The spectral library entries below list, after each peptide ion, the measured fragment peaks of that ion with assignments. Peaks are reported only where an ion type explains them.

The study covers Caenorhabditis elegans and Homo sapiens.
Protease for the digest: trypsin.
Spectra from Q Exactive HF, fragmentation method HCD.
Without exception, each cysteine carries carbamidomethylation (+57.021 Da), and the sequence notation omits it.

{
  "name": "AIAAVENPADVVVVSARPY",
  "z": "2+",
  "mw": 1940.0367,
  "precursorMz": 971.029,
  "peaks": [[136.076, 80, "imm(Y)"], [143.082, 64, "int. AA"], [143.118, 60, "int. AV-CO"], [157.134, 183, "a2"], [171.113, 96, "int. AV"], [185.129, 347, "b2"], [201.124, 46, "int. VE-CO"], [229.118, 86, "int. VE"], [242.150, 193, "int. AAV"], [244.092, 65, "int. EN"], [256.166, 669, "b3"], [279.134, 90, "y2"], [284.124, 96, "int. PAD"], [299.208, 136, "a4"], [300.155, 68, "int. AVE"], [315.176, 43, "int. SAR"], [327.203, 508, "b4"], [343.161, 80, "int. VEN"], [371.193, 69, "int. AAVE"], [398.276, 89, "a5"], [426.270, 128, "b5"], [435.237, 53, "y3"], [506.274, 65, "y4"], [555.315, 83, "b6"], [593.305, 333, "y5"], [652.334, 44, "b7-NH3"], [692.375, 211, "y6"], [791.442, 251, "y7"], [890.511, 223, "y8"], [989.580, 236, "y9"], [1104.610, 137, "y10"], [1175.643, 81, "y11"], [1272.695, 999, "y12"], [1386.736, 377, "y13"], [1497.761, 63, "y14-H2O"], [1515.784, 420, "y14"], [1614.852, 157, "y15"], [1685.879, 48, "y16"]]
}
Certainty: confident, 99%

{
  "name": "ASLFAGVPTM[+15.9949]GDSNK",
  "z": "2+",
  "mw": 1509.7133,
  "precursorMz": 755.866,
  "peaks": [[120.081, 463, "imm(F)"], [129.066, 107, "int. AG"], [129.103, 478, "y1-H2O"], [130.087, 139, "y1-NH3"], [147.113, 288, "y1"], [159.076, 112, "b2"], [173.129, 83, "int. SL-CO"], [183.113, 60, "int. SL-H2O"], [191.118, 86, "int. FA-CO"], [197.129, 60, "int. VP"], [201.123, 117, "int. SL"], [219.113, 194, "int. FA"], [228.134, 92, "int. AGV"], [244.165, 68, "a3"], [254.150, 681, "b3-H2O"], [261.158, 177, "y2"], [272.160, 286, "b3"], [276.133, 168, "int. FAG"], [325.189, 86, "int. AGVP"], [330.182, 137, "y3-H2O"], [348.189, 176, "y3"], [391.235, 91, "a4"], [401.220, 150, "b4-H2O"], [419.230, 84, "b4"], [433.188, 111, "y8++"], [518.190, 145, "int. PTM[+15.9949]GD"], [520.233, 113, "y5"], [529.276, 69, "b6-H2O"], [603.275, 76, "y6-CH4SO"], [667.269, 83, "y6"], [768.323, 59, "y7"], [801.375, 844, "y8-CH4SO"], [847.363, 84, "y8-H2O"], [865.374, 999, "y8"], [957.463, 176, "y10-CH4SO"], [964.446, 66, "y9"], [1021.463, 261, "y10"], [1028.502, 172, "y11-CH4SO"], [1092.501, 196, "y11"]]
}
Certainty: confident, 99%

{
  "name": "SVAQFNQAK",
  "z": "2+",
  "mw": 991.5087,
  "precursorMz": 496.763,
  "peaks": [[72.082, 314, "imm(V)"], [84.045, 114, "imm(Q-NH3)"], [84.081, 219, "imm(K-NH3)"], [87.056, 131, "imm(N)"], [101.072, 155, "imm(Q)"], [120.081, 162, "imm(F)"], [129.103, 280, "y1-H2O"], [130.087, 173, "y1-NH3"], [143.118, 86, "int. VA-CO"], [147.113, 339, "y1"], [159.113, 999, "a2"], [171.113, 106, "int. VA"], [187.108, 325, "b2"], [200.103, 113, "int. AQ"], [201.124, 51, "y2-NH3"], [218.150, 51, "y2"], [240.134, 33, "b3-H2O"], [243.108, 37, "int. NQ"], [258.145, 63, "b3"], [329.183, 50, "y3-NH3"], [346.209, 56, "y3"], [390.177, 46, "int. QFN"], [460.252, 100, "y4"], [607.319, 152, "y5"], [718.351, 42, "y6-NH3"], [735.378, 33, "y6"], [806.412, 127, "y7"]]
}
Certainty: confident, 99%